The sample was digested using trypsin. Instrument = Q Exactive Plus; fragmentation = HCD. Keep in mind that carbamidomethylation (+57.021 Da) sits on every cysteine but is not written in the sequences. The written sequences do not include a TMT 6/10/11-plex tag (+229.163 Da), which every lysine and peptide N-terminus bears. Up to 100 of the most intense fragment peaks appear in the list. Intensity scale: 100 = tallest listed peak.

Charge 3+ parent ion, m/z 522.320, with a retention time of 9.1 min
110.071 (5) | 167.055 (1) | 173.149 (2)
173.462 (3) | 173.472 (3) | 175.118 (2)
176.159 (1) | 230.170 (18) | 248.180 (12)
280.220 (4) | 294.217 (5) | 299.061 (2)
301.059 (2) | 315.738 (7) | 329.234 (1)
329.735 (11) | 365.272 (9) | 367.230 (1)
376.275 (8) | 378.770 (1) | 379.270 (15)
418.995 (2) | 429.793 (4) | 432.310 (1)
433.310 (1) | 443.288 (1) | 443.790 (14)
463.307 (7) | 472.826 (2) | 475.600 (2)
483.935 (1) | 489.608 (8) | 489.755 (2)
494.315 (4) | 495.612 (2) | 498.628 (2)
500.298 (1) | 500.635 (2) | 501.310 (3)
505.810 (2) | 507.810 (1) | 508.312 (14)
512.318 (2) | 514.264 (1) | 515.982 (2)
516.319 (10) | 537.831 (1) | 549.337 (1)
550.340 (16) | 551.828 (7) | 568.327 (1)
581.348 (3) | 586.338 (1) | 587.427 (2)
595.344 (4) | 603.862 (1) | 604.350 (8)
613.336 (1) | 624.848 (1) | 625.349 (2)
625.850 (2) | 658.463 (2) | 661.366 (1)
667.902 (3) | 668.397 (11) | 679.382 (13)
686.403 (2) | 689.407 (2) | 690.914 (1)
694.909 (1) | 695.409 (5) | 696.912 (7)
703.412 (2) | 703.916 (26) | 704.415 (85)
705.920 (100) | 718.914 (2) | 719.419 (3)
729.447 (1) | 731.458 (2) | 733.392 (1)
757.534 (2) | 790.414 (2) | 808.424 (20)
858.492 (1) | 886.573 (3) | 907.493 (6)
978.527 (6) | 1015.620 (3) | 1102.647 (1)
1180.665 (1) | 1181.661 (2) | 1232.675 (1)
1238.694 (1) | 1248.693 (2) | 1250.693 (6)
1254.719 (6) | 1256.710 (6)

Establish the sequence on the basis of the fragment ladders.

The precursor's neutral mass is 1563.938 Da, given m/z 522.320 and charge 3+.

In the y series, reading runs from the C-terminus and begins at water plus a proton (19.018):
y1 376.275: +357.257 = K(+229.16)
y2 463.307: +87.032 = S
y3 550.340: +87.033 = S
y4 679.382: +129.042 = E
y5 808.424: +129.042 = E
y6 907.493: +99.069 = V
y7 978.527: +71.034 = A
Intact peptide (MH+) less the final y ion: 586.42 = K(+229.16) with the terminal +229.16

Reading the b ions from the N-terminus, with a proton (1.007) as the start:
b1 587.427: +586.420 = K(+229.16) with the terminal +229.16
b2 658.463: +71.036 = A
b3 757.534: +99.071 = V
b4 886.573: +129.039 = E
b5 1015.620: +129.047 = E
b6 1102.647: +87.027 = S
From the final b ion to the whole peptide (MH+ minus water): 444.29 = tentatively K(+229.16) + S, order unknown

The matched peptide is KAVEESSK, calculated mass 1563.944 Da.

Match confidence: very high
Ion assignments: 376.275 -> y1, 463.307 -> y2, 550.340 -> y3, 679.382 -> y4, 808.424 -> y5, 907.493 -> y6, 978.527 -> y7, 587.427 -> b1, 294.217 -> b1^2, 658.463 -> b2, 329.735 -> b2^2, 757.534 -> b3, 379.270 -> b3^2, 886.573 -> b4, 443.790 -> b4^2, 1015.620 -> b5, 508.312 -> b5^2, 1102.647 -> b6, 551.828 -> b6^2, 595.344 -> b7^2, 661.366 -> y4-18, 790.414 -> y5-18, 586.338 -> b7-18^2, 516.319 -> p-18^3, 230.170 -> whole tag